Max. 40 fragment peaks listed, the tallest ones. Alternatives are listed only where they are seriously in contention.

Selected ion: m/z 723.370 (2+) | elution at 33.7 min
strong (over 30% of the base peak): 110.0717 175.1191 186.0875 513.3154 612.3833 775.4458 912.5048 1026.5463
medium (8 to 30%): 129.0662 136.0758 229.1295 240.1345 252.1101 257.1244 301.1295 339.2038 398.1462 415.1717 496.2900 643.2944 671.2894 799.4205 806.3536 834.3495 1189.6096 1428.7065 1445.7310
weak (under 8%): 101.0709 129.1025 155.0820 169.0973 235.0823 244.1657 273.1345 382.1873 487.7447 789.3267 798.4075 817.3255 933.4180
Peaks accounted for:
mz,ion
175.1191,y1 +R
513.3154,y5
612.3833,y6 +V
775.4458,y7 +Y
912.5048,y8 +H
1026.5463,y9 +N
1189.6096,y10 +Y
129.0662,b2 +GA
186.0875,b3 +G
257.1244,b4 +A
671.2894,b7 +YNH
834.3495,b8 +Y
933.4180,b9 +V
496.2900,y5-17
817.3255,b8-17
101.0709,a2
229.1295,a4
643.2944,a7
806.3536,a8
1445.7310,precursor
169.0973,internal-PA
240.1345,internal-PAA
252.1101,internal-NH
273.1345,internal-HY-28
301.1295,internal-HY
339.2038,internal-VPAA
415.1717,internal-YNH
110.0717,imm. H
136.0758,imm. Y
Possible identities:
1. GAGAYNHYVPAAVR [99%]
Modifications: none
Intensity explained: 90%
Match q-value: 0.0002
Source protein: Glycine dehydrogenase subunit 1 (gcvP1, S5ZVJ8)
Location: 66-79
Observed mass: 1444.725 Da
Order not shown by the fragments: G1-A2, P10-V13

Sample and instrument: Experimental condition: organism: Treponema pedis; material: cell pellet. Peptides were produced with trypsin as the protease. Acquisition instrument: Q Exactive.